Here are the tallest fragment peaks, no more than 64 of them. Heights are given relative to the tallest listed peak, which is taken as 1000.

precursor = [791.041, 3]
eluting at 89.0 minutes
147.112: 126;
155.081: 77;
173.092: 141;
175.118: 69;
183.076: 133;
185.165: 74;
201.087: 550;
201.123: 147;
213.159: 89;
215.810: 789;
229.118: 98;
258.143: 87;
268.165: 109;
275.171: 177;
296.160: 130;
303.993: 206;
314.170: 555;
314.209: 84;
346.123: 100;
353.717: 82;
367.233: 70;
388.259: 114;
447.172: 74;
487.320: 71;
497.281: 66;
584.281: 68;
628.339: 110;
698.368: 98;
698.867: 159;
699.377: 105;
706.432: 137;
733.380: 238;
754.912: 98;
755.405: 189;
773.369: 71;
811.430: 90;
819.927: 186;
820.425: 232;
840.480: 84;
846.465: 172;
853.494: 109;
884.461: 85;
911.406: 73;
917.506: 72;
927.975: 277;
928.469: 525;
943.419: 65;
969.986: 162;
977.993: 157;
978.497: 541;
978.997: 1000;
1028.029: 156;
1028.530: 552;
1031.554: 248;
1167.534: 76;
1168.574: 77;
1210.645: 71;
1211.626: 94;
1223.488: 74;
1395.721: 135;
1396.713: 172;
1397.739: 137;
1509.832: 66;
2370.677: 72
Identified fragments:
  175.118 y1
  628.339 y6-H2O
  733.380 y7
  846.465 y8
  917.506 y9
  1031.554 y10
  1223.488 b12-H2O
Possible sequences:
* TMM[+15.9949]AC[+57.0215]GGSIQTSVNALSSDVLGR, probability 35%
* TM[+15.9949]MAC[+57.0215]GGSIQTSVNALSSDVLGR, probability 25%

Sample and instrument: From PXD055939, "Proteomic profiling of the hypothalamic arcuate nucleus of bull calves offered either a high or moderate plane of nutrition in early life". In terms of species, the sample is from Bos taurus. Experimental condition: material: hypothalamic arcuate nucleus. Protein digestion was performed with trypsin. Instrument used: Q Exactive HF. Fragmentation used: HCD.